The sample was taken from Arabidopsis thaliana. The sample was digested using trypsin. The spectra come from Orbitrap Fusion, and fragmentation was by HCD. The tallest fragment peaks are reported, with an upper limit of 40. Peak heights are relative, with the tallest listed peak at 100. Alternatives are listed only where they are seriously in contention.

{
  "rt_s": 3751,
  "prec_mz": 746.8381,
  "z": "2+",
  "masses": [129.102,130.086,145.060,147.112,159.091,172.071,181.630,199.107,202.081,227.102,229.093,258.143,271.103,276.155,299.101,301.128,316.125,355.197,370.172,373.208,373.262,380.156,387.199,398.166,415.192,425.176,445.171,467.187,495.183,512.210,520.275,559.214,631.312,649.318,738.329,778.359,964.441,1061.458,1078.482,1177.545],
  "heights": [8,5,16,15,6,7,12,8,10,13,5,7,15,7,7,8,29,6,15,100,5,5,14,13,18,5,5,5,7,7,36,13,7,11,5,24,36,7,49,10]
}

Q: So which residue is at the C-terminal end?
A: Lysine (K).

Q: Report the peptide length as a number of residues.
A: Its length is 13 residues.

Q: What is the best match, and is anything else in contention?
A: SGGNVNWEEFPEK (near certain, 99%)

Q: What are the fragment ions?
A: 129.102: y1-18 | 130.086: y1-17 | 145.060: b2 | 147.112: y1 | 159.091: Imm-W | 172.071: internal-GN | 199.107: internal-PE-28 | 202.081: b3 | 227.102: internal-PE | 229.093: internal-GGN | 258.143: y2-18 | 276.155: y2 | 299.101: b4-17 | 301.128: internal-NW | 316.125: b4 | 355.197: y3-18 | 373.208: y3 | 387.199: a5 | 398.166: b5-17 | 415.192: b5 | 445.171: internal-WEE | 512.210: b6-17 | 520.275: y4 | 559.214: internal-NWEE | 631.312: y5-18 | 649.318: y5 | 738.329: parent-17^2 | 778.359: y6 | 964.441: y7 | 1061.458: y8-17 | 1078.482: y8 | 1177.545: y9

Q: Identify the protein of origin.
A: Alpha-glucan phosphorylase 1 (PHS1, Q9LIB2), residues 386 to 398 (shared; other genes: 4).

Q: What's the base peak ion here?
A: mz=373.208; ion=y3; description=the last 3 residues (PEK), charge 1+

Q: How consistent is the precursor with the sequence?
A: -0.9 ppm, based on a calculated m/z of 746.8388.

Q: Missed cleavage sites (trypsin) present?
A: None were missed.